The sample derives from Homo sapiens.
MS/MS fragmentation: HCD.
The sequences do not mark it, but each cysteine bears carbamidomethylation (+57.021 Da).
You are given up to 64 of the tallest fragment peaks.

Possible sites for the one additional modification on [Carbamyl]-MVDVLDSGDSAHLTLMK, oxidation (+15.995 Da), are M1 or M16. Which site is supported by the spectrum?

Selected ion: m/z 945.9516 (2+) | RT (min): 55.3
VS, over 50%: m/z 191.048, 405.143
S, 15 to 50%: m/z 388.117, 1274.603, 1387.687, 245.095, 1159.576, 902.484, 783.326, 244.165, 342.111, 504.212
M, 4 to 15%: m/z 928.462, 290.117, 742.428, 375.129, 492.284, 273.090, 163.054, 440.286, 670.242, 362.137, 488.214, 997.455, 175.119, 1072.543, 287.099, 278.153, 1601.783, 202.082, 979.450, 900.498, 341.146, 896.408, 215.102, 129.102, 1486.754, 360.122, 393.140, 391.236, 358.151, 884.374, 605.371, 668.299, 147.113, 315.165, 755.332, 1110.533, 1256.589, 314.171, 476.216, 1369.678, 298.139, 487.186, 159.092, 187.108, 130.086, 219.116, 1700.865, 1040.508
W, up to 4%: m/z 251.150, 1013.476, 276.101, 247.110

The peptide is [Carbamyl]-M[Oxidation]VDVLDSGDSAHLTLMK, with the modification on M1. The fragment evidence, b1 at 191.048, b3 at 405.143 and y12 at 1274.603, agrees with M1 but not with M16.

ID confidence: confident
Peak identities: y1 147.11 | y2 278.15 | y3 391.24 | y4 492.28 | y5 605.37 | y6 742.43 | y8 900.50 | y10 1072.54 | y11 1159.58 | y12 1274.60 | y13 1387.69 | y14 1486.75 | y15 1601.78 | y16 1700.87 | b1 191.05 | b2 290.12 | b3 405.14 | b4 504.21 | y1-H2O 129.10 | y1-NH3 130.09 | y12-H2O 1256.59 | y13-H2O 1369.68 | b3-CH4SO 341.15 | a1 163.05 | a4 476.22 | internal VD-CO 187.11 | internal VD 215.10 | internal HL 251.15 | internal VDV 314.17